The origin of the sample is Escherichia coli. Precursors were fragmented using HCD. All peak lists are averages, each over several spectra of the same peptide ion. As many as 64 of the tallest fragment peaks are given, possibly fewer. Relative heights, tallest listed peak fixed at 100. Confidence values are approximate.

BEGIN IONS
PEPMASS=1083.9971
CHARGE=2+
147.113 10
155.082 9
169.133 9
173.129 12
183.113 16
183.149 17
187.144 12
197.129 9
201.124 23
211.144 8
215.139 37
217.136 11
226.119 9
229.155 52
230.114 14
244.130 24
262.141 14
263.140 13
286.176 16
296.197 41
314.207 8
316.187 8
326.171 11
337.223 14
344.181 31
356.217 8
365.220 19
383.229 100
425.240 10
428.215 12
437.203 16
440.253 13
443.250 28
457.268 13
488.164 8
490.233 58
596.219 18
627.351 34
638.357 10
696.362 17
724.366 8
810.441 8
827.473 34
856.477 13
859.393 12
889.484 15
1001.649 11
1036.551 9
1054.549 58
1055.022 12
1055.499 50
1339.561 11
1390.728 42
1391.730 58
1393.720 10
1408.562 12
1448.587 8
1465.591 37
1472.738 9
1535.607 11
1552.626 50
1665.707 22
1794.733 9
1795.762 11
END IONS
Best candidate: VTLELSGCPIDANGFC(cam)PMDK
Chance of being right: 90%
Calculated monoisotopic mass: 2165.9795 Da
Share of listed intensity explained: 19%
Bonds covered: 6 of 19
Order taken from the database: V1-T2, L5-C16, P17-M18
Peak labels:
y1: 147.113
a2: 173.129
b2-H2O: 183.113
b2: 201.124
y2-H2O: 244.130
y2: 262.141
b3-H2O: 296.197
b3: 314.207
b4-H2O: 425.240
b4: 443.250
y4: 490.233